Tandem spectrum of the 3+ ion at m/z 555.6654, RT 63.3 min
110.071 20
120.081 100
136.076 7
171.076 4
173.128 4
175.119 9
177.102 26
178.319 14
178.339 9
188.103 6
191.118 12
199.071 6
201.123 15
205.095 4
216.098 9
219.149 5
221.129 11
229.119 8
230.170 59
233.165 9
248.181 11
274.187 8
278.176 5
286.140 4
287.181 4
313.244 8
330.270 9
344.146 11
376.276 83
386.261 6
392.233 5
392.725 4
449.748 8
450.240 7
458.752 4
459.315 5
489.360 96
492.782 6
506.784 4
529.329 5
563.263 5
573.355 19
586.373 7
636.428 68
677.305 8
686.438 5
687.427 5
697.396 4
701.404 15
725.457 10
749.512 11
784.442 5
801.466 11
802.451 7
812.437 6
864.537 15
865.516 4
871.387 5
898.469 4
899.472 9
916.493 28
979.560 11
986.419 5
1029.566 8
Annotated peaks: {"y_1 +K[+229.1629]": 376.276, "y_2 +L": 489.360, "y_3 +F": 636.428, "y_4 +L": 749.512, "y_5 +D": 864.537, "y_6 +D": 979.560, "y_8++ +K[+229.1629]L": 725.457, "b_2 +NT": 216.098, "b_3 +K[+229.1629]": 573.355, "b_3++": 287.181, "b_4 +L": 686.438, "b_5 +D": 801.466, "b_6 +D": 916.493, "b_6++": 458.752, "b_2-NH3": 199.071, "b_3-H2O++": 278.176, "b_5-NH3": 784.442, "b_5-H2O++": 392.233, "b_5-NH3++": 392.725, "b_6-NH3": 899.472, "b_6-H2O++": 449.748, "b_6-NH3++": 450.240, "b_7-NH3++": 506.784, "a_2": 188.103, "int LD-CO": 201.123, "int LD": 229.119, "int LDD": 344.146, "int TK[+229.1629]": 459.315, "int K[+229.1629]LD": 586.373, "int TK[+229.1629]LD": 687.427, "int K[+229.1629]LDD": 701.404, "immonium F": 120.081, "intact tag": 230.170}
Candidates:
1) NTK[+229.1629]LDDLFLK[+229.1629] | 90%
Modifications: a TMT 6/10/11-plex tag on K3 and a TMT 6/10/11-plex tag on K10 | Formula: C71[13C]8H131N15[15N]2O21 | Theoretical neutral mass: 1663.9915 Da | Precursor error: -10.2 ppm | Bond coverage: 8 of 9 | Protein match: Leucine-rich PPR motif-containing protein, mitochondrial (LRPPRC, P42704) | Species: Homo sapiens | Precursor neutral mass: 1663.974 Da | Residues the ladder does not order: N1-T2

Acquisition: Origin (species): Homo sapiens. The sample: material: cultured cells. Enzyme used for proteolysis: trypsin. Mass spectrometer: Orbitrap Fusion Lumos. Fragmentation method: HCD.